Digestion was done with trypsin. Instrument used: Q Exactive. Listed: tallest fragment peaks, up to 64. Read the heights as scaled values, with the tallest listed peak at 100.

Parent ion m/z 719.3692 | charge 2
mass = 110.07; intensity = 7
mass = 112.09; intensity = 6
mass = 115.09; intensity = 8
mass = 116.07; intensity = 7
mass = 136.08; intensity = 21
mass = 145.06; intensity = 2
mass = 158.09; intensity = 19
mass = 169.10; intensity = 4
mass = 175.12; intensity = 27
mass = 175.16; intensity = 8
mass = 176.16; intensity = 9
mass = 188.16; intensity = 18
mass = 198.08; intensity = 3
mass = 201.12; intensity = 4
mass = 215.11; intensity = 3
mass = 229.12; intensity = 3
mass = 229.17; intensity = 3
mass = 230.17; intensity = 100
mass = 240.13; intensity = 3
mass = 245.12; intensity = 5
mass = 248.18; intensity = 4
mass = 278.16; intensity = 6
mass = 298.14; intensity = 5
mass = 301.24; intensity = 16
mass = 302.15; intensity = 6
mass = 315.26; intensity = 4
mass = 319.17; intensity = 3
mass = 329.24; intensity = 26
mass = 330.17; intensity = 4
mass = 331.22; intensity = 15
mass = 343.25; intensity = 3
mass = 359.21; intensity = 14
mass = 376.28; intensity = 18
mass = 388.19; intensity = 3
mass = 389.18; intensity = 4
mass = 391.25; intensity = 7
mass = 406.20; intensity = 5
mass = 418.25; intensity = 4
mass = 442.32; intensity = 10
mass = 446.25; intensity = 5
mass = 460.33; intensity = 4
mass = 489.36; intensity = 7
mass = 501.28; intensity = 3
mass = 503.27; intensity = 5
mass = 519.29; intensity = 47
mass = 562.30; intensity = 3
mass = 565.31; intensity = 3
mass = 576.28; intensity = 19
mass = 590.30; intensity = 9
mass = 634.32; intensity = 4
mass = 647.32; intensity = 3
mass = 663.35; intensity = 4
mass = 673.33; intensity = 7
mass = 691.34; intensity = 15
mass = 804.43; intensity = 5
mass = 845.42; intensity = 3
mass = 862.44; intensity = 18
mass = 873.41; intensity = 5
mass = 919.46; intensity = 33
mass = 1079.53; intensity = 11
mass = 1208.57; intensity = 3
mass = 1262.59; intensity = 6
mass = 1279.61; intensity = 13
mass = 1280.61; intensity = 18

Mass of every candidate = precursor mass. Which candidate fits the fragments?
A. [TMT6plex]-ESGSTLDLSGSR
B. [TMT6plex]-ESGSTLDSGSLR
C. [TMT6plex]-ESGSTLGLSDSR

The answer is [TMT6plex]-ESGSTLDLSGSR, option A.

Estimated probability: 90%
Ion assignments:
| m/z | ion |
|---|---|
| 175.12 | y1 +R |
| 319.17 | y3 +GS |
| 406.20 | y4 +S |
| 519.29 | y5 +L |
| 634.32 | y6 +D |
| 1079.53 | y11 |
| 359.21 | b1 +[TMT6plex]-E |
| 446.25 | b2 +S |
| 503.27 | b3 +G |
| 590.30 | b4 +S |
| 691.34 | b5 +T |
| 804.43 | b6 +L |
| 919.46 | b7 +D |
| 158.09 | y1-NH3 |
| 245.12 | y2-NH3 |
| 302.15 | y3-NH3 |
| 388.19 | y4-H2O |
| 389.18 | y4-NH3 |
| 501.28 | y5-H2O |
| 673.33 | b5-H2O |
| 331.22 | a1 |
| 418.25 | a2 |
| 562.30 | a4 |
| 663.35 | a5 |
| 330.17 | int. TLD |
| 112.09 | immonium R-NH3 |
| 230.17 | whole tag |